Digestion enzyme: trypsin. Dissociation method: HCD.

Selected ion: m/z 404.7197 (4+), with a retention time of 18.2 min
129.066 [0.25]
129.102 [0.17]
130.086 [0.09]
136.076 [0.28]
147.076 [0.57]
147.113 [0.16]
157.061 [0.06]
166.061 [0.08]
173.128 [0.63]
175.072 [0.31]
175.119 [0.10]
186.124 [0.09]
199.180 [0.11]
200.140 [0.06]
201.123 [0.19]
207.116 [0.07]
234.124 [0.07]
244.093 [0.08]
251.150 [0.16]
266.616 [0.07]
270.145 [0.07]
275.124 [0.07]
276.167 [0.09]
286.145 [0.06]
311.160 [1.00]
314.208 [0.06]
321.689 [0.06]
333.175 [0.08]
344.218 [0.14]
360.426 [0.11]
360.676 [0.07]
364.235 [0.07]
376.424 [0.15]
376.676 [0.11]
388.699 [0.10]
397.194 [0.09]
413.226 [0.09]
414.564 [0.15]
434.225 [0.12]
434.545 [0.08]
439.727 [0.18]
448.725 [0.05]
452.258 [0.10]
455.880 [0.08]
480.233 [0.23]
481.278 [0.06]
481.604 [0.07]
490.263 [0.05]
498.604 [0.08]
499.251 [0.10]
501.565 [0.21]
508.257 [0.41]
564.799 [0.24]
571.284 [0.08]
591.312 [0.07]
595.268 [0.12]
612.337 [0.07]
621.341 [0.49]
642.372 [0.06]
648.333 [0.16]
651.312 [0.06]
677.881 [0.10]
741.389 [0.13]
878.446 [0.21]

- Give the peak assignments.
  y1: 147.113
y3: 333.175
y4: 434.225
y5: 571.284
y5(2+): 286.145
y7: 741.389
y8: 878.446
y8(2+): 439.727
y9(2+): 508.257
y10(2+): 564.799
y11(2+): 621.341
y11(3+): 414.564
y12(2+): 677.881
y12(3+): 452.258
b2: 175.072
y1-H2O: 129.102
y1-NH3: 130.086
y9-H2O(2+): 499.251
y11-H2O(2+): 612.337
b2-H2O: 157.061
b3-H2O: 244.093
a2: 147.076
internal-SLL: 314.208
internal-LIH: 364.235

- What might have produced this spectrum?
  SSSLLIHHAVHTGEK
Estimated confidence: 0.99

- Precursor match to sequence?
  Taking 404.7192 as the calculated m/z, the error equals +1.2 ppm.

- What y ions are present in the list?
  y1, y3, y4, y5, y7, y8, y9, y10, y11 and y12.